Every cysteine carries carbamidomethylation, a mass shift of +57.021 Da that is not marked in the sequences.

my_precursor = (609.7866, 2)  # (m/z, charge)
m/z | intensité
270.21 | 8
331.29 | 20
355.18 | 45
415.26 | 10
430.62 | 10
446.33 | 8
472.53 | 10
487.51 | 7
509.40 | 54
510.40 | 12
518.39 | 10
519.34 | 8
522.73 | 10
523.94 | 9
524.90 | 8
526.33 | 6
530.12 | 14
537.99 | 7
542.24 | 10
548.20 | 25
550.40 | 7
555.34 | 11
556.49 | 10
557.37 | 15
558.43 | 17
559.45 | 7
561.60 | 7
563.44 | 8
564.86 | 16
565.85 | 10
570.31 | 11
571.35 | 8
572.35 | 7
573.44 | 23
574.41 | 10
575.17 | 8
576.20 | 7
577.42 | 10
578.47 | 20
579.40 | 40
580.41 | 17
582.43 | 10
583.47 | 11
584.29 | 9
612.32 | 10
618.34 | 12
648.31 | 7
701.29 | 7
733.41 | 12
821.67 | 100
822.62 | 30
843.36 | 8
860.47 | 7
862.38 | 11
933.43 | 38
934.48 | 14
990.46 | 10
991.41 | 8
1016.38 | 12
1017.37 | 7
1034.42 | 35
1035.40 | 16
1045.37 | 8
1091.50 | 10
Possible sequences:
  SSLAPDSDDRR 0.90
Mods: none; Theoretical neutral mass: 1217.5636 Da; Bonds covered: 4 of 10; From protein: Poly(3-hydroxyalkanoate) polymerase 1 (phaA, Q88D25); Taxon: Pseudomonas putida; Observed mass: 1217.559 Da
Fragment matches: b(3)-H2O = 270.21 | y(2) = 331.29 | y(3) = 446.33 | y(9)++ or b(10)++ = 522.73 | y(5) = 648.31 | y(7)-NH3 = 843.36 | y(7) = 860.47

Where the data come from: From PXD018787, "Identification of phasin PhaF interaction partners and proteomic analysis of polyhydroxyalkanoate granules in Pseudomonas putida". The sample was sourced from Pseudomonas putida KT2440. Sample conditions: strain: KT2440; material: PHA granules; medium: M63 nitrogen-limited minimal medium with 15 mM sodium octanoate; time: 24 hours; extract: sucrose gradient granule isolation. The enzyme used for digestion was trypsin. Instrument: LTQ Orbitrap Velos; fragmentation: CID. Fragment m/z values are accurate only to about 0.5.